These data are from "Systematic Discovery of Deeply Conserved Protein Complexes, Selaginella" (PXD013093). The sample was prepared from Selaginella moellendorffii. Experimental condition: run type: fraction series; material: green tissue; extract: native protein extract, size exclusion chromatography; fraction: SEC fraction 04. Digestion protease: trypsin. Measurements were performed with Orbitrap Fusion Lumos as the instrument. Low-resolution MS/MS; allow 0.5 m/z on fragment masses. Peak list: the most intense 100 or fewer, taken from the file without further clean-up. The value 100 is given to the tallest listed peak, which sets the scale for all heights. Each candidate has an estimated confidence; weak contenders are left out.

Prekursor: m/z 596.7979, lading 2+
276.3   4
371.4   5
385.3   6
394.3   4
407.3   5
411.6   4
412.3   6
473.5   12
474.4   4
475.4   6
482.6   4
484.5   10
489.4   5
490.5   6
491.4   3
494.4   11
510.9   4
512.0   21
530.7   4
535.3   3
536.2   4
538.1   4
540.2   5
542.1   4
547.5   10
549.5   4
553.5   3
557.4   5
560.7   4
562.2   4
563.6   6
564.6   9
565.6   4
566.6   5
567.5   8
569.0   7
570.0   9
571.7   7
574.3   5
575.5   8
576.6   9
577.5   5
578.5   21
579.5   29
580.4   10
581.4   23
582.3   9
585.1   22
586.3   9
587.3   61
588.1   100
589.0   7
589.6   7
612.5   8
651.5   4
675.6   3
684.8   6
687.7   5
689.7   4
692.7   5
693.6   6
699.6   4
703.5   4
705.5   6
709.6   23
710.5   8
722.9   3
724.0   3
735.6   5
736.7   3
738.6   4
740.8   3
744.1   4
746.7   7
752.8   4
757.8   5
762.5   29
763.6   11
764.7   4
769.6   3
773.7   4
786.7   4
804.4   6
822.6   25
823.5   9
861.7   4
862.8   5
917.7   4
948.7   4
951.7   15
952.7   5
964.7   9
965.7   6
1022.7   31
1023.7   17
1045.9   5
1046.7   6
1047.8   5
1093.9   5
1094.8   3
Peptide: VAAELQSSMEK
Posterior probability: 99%
Alternatives: none
Mods: none
Chemical formula: C49H85N13O19S
Calculated mass: 1191.5805 Da
Bond coverage: 9 of 10
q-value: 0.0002
Neutral mass: 1191.581 Da
Peaks accounted for:
mz,ion
276.3,y(2)
371.4,b(4)
484.5,b(5)
494.4,y(4)
512.0,y(9)++
547.5,y(10)++
581.4,y(5)
582.3,y(5) M+1
588.1,prec-H2O++
612.5,b(6)
699.6,b(7)
709.6,y(6)
710.5,y(6) M+1
769.6,b(8)-NH3
822.6,y(7)
823.5,y(7) M+1
951.7,y(8)
952.7,y(8) M+1
1022.7,y(9)
1023.7,y(9) M+1
1046.7,b(10)
1047.8,b(10) M+1